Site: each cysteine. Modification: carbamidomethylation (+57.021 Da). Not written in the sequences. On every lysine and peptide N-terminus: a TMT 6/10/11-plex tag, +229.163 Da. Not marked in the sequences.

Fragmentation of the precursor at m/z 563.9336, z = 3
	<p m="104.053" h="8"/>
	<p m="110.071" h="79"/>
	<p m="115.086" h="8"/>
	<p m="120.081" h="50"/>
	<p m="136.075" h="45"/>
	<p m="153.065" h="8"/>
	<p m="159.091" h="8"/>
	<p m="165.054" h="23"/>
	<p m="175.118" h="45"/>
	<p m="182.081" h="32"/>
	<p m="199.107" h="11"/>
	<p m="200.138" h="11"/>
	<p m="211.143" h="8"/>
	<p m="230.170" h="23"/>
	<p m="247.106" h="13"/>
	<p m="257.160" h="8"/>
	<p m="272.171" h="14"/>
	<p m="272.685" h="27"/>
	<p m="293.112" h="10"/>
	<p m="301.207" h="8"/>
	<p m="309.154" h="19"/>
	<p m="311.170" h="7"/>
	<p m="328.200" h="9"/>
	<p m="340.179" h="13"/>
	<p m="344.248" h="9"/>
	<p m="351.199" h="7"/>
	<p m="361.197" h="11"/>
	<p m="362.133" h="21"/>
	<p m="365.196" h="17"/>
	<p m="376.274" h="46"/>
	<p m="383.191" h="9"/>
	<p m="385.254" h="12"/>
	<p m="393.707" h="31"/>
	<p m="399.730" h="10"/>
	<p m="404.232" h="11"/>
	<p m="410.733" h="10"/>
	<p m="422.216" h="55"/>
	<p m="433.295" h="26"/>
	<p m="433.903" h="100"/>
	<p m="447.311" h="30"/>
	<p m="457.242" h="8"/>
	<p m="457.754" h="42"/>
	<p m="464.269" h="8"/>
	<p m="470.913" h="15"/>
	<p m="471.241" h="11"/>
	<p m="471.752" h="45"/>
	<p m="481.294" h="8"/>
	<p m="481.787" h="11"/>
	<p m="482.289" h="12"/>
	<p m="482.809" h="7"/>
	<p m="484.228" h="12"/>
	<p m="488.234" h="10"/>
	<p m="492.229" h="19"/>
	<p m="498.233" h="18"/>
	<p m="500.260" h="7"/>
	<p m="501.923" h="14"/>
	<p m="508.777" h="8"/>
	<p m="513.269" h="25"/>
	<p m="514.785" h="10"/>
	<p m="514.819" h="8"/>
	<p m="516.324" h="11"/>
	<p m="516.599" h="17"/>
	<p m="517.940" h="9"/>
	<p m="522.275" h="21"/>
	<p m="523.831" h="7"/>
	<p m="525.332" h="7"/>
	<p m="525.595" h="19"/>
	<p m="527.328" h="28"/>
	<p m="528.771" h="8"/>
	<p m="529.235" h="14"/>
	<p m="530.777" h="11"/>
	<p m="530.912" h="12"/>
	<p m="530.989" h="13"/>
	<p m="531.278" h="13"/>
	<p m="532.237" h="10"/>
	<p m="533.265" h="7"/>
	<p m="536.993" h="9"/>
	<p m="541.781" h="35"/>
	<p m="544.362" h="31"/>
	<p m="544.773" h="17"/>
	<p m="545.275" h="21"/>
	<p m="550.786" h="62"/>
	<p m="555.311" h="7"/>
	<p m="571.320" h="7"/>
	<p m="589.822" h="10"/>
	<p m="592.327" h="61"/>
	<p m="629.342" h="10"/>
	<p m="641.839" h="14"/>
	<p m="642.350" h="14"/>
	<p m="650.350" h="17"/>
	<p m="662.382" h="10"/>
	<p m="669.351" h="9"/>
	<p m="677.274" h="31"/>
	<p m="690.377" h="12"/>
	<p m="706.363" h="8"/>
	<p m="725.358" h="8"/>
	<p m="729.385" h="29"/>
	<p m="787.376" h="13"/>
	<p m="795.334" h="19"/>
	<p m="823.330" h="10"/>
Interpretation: AYQHGGVTGLS[+79.9663]QY (confidence 75%); alternatively AYQHGGVT[+79.9663]GLSQY (confidence 20%)
These differ only in where the modification sits.
Species: Danio rerio
Precursor neutral mass: 1688.779 Da
Fragment annotation, assuming the first:
| m/z | ion |
|---|---|
| 110.071 | imm H |
| 136.075 | imm Y |
| 182.081 | y_1 |
| 230.170 | cleaved tag |
| 293.112 | y_2-17 |
| 301.207 | b_1 |
| 365.196 | b_4^2 |
| 393.707 | b_5^2 |
| 422.216 | b_6^2 |
| 464.269 | b_2 |
| 471.752 | b_7^2 |
| 513.269 | b_8-18^2 |
| 522.275 | b_8^2 |
| 541.781 | b_9-18^2 |
| 550.786 | b_9^2 |
| 592.327 | b_3 |
| 641.839 | b_11-98^2 |
| 729.385 | b_4 |

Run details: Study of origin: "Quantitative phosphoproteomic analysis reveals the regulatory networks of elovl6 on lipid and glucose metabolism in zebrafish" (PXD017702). The analysed material came from Danio rerio. Liver lysis in 8 M urea, trypsin digestion, TMT labelling and pooling, high-pH reverse-phase fractionation into 6 fractions, IMAC phosphopeptide enrichment; nanoLC (EASY-nLC 1000) Q Exactive Plus DDA, HCD. Experimental condition: material: liver; extract: IMAC phosphopeptide enrichment; tmt mix: wild type and elovl6 knockout livers. Protease: trypsin. MS/MS on Q Exactive Plus, fragmentation by HCD.